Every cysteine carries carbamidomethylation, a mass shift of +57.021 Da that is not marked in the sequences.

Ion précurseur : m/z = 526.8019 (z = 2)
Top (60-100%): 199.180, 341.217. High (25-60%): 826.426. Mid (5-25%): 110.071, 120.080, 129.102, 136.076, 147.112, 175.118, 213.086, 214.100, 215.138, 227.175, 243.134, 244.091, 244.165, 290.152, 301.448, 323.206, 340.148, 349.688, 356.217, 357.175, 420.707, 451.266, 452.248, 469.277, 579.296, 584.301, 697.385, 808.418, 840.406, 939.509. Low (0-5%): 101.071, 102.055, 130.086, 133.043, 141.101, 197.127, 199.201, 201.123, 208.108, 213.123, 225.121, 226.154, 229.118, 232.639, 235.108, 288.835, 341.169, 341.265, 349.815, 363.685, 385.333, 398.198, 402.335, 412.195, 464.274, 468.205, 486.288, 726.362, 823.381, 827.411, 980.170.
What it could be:
1) LLELDQPPK (confidence 99%)
Modified residues: none; Formula: C48H81N11O15; Monoisotopic mass: 1051.5914 Da; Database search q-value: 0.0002; Residues the ladder does not order: none
Peak assignments:
  101.071 immonium Q
  102.055 immonium E
  129.102 y1-18
  130.086 y1-17
  147.112 y1
  199.180 a2
  201.123 int. LD-28
  215.138 int. LE-28
  225.121 int. LE-18
  226.154 y2-18
  227.175 b2
  229.118 int. LD
  243.134 int. LE
  244.091 int. DQ
  244.165 y2
  323.206 y3-18
  341.217 y3
  356.217 b3
  357.175 int. LDQ
  451.266 y4-18
  452.248 y4-17
  469.277 y4
  584.301 y5
  697.385 y6
  808.418 y7-18
  826.426 y7
  939.509 y8

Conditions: Material from Sus scrofa domesticus was analysed. Protease for the digest: trypsin. Fragment spectra were generated by HCD and measured on Q Exactive HF.